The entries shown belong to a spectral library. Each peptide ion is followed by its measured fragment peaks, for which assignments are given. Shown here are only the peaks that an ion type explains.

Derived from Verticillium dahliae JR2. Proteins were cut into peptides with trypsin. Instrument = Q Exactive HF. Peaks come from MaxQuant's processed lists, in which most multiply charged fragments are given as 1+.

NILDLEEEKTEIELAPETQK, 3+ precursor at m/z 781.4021
200.140 / 999 [a2],
201.123 / 37 [int(LD-CO)],
215.140 / 29 [int(LE-CO)],
227.102 / 45 [int(PE)],
228.135 / 340 [b2],
229.117 / 44 [int(LD)],
230.113 / 33 [int(TQ)],
241.081 / 26 [int(EE-H2O)],
243.133 / 97 [int(LE)],
257.160 / 39 [y2-H2O],
258.143 / 44 [y2-NH3],
259.092 / 37 [int(EE)],
275.172 / 39 [y2],
328.148 / 38 [int(PET)],
341.218 / 107 [b3],
376.218 / 174 [y3],
456.244 / 92 [b4],
584.293 / 55 [y5-H2O],
602.315 / 858 [y5],
655.344 / 114 [y6-H2O],
673.352 / 374 [y6],
786.444 / 151 [y7],
915.476 / 253 [y8],
1028.550 / 122 [y9],
1157.590 / 37 [y10],
1258.642 / 162 [y11],
1297.613 / 27 [b11-NH3],
1314.642 / 63 [b11],
1386.744 / 23 [y12],
2115.054 / 112 [y18]
Certainty: confident, 99%

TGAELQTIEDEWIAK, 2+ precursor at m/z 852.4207
129.103 / 234 [y1-H2O],
147.113 / 215 [y1],
159.076 / 348 [b2],
159.092 / 197 [immonium W],
197.129 / 69 [int(TI-H2O)],
201.087 / 252 [int(AE)],
215.140 / 89 [int(TI)],
218.150 / 263 [y2],
230.114 / 482 [b3],
242.150 / 90 [int(LQ)],
258.111 / 145 [int(GAE)],
314.172 / 80 [int(AEL)],
331.236 / 143 [y3],
341.146 / 259 [b4-H2O],
359.156 / 588 [b4],
371.191 / 87 [int(ELQ)],
444.246 / 175 [a5],
454.230 / 178 [b5-H2O],
472.240 / 209 [b5],
517.314 / 188 [y4],
761.383 / 77 [y6],
890.427 / 487 [y7],
1003.516 / 373 [y8],
1104.559 / 999 [y9],
1214.606 / 400 [y10-H2O],
1232.616 / 395 [y10],
1345.690 / 300 [y11]
Certainty: probable, 90%